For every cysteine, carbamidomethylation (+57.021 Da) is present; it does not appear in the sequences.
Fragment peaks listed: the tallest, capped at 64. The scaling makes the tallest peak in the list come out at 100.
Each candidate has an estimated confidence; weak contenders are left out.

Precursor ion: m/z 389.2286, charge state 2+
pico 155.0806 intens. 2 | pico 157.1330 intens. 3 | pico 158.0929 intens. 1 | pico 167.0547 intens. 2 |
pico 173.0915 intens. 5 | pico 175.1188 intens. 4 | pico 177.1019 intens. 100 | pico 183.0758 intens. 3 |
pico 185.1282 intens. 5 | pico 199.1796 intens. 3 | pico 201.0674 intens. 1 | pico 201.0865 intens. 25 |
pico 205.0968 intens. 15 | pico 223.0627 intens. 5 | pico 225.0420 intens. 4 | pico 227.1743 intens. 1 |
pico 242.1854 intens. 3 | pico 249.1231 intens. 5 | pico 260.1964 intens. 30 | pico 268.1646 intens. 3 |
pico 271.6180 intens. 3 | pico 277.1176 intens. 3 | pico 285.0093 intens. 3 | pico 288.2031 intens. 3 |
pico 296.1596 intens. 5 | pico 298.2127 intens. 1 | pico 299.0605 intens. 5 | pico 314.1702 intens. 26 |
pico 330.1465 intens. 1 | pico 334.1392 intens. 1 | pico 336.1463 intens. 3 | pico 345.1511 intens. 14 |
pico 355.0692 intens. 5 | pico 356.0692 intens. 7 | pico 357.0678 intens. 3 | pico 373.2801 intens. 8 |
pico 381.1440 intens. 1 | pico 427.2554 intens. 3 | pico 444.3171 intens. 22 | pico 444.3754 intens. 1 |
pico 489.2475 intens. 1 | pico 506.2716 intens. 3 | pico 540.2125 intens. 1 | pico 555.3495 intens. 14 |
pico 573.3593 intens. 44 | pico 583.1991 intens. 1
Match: GFEALLK (probable)
Modifications: none
Elemental formula: C37H60N8O10
Calculated monoisotopic mass: 776.4432 Da
Intensity explained: 81%
Cleavages seen: 4 of 6
Order not fixed by the main ion series: G1-F2, L6-K7
Ion assignments: 260.1964 = y2 +LK | 373.2801 = y3 +L | 444.3171 = y4 +A | 573.3593 = y5 +E | 205.0968 = b2 +GF | 334.1392 = b3 +E | 242.1854 = y2-H2O | 555.3495 = y5-H2O | 177.1019 = a2 | 157.1330 = internal AL-CO | 173.0915 = internal EA-CO | 183.0758 = internal EA-H2O | 185.1282 = internal AL | 199.1796 = internal LL-CO | 201.0865 = internal EA | 227.1743 = internal LL | 249.1231 = internal FE-CO | 277.1176 = internal FE | 296.1596 = internal EAL-H2O | 298.2127 = internal ALL | 314.1702 = internal EAL | 427.2554 = internal EALL

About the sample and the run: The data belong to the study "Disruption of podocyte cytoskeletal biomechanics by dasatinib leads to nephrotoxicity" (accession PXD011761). Source species: Mus musculus. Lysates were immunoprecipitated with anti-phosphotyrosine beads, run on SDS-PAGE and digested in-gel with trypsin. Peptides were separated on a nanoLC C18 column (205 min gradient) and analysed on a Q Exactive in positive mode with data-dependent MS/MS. Sample conditions: strain: conditionally immortalized mouse podocyte line; material: differentiated podocytes (cultured cells); treatment: dasatinib; dose: 2 µM; time: 1 h treatment; extract: phosphotyrosine immunoprecipitation, in-gel trypsin digest. Cleaved with trypsin. Which instrument? Q Exactive.